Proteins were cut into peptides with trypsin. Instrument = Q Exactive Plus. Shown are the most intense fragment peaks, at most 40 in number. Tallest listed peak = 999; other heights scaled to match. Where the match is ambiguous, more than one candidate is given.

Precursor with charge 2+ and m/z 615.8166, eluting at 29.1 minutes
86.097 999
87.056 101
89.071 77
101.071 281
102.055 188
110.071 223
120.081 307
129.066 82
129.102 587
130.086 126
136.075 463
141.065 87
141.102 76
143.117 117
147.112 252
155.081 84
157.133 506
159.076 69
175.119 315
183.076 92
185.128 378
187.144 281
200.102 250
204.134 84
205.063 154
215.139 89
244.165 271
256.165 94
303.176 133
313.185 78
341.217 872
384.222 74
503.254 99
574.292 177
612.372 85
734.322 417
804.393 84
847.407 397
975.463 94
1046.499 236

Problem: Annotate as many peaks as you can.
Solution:
y1: 175.119
y3: 303.176
y5: 503.254
y6: 574.292
y7: 734.322
y8: 847.407
y9: 975.463
y10: 1046.499
b2: 185.128
b3: 256.165
b4: 384.222
a2: 157.133
int(GA): 129.066
int(AQ): 200.102
int(IAQ): 313.185
immonium L/I: 86.097
immonium Q: 101.071
immonium E: 102.055

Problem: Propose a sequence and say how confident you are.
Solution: AIAQLC(cam)AAEGAR, 99%

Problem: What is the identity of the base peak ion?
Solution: What appears at m/z 86.097 is immonium L/I, namely the immonium ion of leucine or isoleucine.